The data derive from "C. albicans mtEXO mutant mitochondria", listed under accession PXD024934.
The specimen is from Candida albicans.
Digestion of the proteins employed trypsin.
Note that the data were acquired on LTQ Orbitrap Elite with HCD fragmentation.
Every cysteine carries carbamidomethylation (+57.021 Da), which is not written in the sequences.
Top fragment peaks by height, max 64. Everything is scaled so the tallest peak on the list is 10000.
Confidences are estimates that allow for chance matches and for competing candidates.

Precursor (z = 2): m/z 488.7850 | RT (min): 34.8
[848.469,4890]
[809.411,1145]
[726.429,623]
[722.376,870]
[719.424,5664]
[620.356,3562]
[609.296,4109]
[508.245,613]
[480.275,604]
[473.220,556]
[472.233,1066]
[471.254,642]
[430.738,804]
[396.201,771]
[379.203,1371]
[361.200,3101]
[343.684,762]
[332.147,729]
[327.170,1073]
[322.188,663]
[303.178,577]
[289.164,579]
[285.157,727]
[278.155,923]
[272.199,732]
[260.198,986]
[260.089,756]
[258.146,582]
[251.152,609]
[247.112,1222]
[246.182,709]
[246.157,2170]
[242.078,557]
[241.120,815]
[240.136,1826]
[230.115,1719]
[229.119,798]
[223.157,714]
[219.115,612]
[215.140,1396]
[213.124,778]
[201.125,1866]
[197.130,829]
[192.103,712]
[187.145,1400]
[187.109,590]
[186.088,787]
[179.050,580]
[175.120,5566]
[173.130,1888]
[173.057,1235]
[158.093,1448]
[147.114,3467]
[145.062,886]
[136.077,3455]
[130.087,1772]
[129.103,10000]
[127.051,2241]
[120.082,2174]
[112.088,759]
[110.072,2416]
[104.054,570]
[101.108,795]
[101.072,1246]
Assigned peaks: 175.120 is y1 | 322.188 is y2 | 620.356 is y5 | 719.424 is y6 | 848.469 is y7 | 258.146 is b2 | 158.093 is y1-NH3 | 240.136 is b2-H2O | 241.120 is b2-NH3 | 101.108 is a1 | 480.275 is precursor-NH3²⁺ | 285.157 is int(VGQ) | 101.072 is immonium Q | 112.088 is immonium R-NH3 | 120.082 is immonium F
Proposed sequence: KEVGQIFR (prob. 0.99)
Modified residues: none
Molecular formula: C44H73N13O12
Monoisotopic mass: 975.5502 Da
Share of listed intensity explained: 31%
Cleavages seen: 5 of 7
Source protein: Uncharacterized protein (CAALFM_C102650WA, A0A1D8PCU5)
Location: 43-50
Species: Candida albicans
Neutral mass: 975.555 Da